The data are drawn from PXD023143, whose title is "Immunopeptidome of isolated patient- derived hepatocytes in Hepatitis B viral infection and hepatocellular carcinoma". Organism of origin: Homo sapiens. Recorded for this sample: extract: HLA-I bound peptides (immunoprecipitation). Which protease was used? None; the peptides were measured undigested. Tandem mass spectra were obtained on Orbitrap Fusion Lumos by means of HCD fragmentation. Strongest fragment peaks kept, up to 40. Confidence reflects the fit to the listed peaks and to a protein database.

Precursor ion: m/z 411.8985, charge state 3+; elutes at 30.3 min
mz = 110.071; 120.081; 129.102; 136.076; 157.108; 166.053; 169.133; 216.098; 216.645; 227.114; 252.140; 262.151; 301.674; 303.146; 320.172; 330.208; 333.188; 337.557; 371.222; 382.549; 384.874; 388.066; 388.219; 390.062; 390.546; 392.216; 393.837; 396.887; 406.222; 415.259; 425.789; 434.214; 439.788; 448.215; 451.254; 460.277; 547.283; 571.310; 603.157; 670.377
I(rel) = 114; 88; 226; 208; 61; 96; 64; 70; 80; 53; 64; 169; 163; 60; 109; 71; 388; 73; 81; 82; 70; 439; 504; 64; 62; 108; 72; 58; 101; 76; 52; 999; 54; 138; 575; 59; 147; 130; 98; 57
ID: RRFQVVDSRA (99%)
Mods: none
Monoisotopic mass: 1232.6738 Da
Precursor error: -0.1 ppm
Intensity explained: 29%
Protein match: 3-mercaptopyruvate sulfurtransferase (MPST, P25325)
Taxon: Homo sapiens
Neutral mass: 1232.674 Da
Order taken from the database: Q4-V5, S8-A10
Fragment assignments: 120.081 imm. F | 157.108 b2^2 | 216.098 y4-NH3^2 | 333.188 y3 | 406.222 parent-NH3^3 | 448.215 y4 | 451.254 b7^2 | 460.277 b3 | 547.283 y5 | 571.310 b4-NH3 | 670.377 b5-NH3